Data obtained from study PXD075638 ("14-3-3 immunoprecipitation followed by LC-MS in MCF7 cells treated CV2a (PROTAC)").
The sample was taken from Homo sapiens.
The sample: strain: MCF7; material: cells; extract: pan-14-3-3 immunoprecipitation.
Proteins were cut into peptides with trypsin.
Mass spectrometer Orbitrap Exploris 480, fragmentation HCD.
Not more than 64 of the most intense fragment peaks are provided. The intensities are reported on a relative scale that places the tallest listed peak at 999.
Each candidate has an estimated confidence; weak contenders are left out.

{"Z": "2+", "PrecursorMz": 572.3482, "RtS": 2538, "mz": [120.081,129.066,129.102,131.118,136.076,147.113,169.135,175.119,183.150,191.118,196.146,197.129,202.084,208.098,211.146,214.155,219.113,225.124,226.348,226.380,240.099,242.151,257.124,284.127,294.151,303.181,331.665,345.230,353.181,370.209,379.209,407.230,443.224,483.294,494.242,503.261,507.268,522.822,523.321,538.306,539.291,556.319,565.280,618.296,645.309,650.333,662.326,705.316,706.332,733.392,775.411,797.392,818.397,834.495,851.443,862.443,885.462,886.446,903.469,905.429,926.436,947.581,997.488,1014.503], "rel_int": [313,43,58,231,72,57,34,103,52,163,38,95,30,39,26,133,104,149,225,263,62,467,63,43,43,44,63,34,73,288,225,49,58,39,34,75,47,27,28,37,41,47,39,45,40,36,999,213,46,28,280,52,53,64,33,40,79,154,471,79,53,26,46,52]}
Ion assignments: 147.113 = y1 | 407.230 = y3 | 834.495 = y6 | 947.581 = y7 | 522.822 = y8^2 | 197.129 = b2 | 129.102 = y1-H2O | 169.135 = a2 | 136.076 = immonium Y | 523.321 = y8^2 M+1
Best hit: VPLWIKPYK
Est. probability: 90%
PTMs: none; Elemental formula: C59H90N12O11; Error: -2.9 ppm; Bond coverage: 5 of 8; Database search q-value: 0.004; From protein: Phosphatidylinositol 4-kinase beta (PI4KB, Q9UBF8); Position in protein: 591-599; Taxon: Homo sapiens; Observed mass: 1142.682 Da; Residues whose order the peaks leave open: W4-K6, P7-Y8
Likely interfering peptide: LQQLPADFGR (2+), giving 175.119 = y1 | 242.151 = b2 | 370.209 = b3 | 379.209 = y3 | 483.294 = b4 | 494.242 = y4 | 565.280 = y5 | 662.326 = y6 | 775.411 = y7 | 903.469 = y8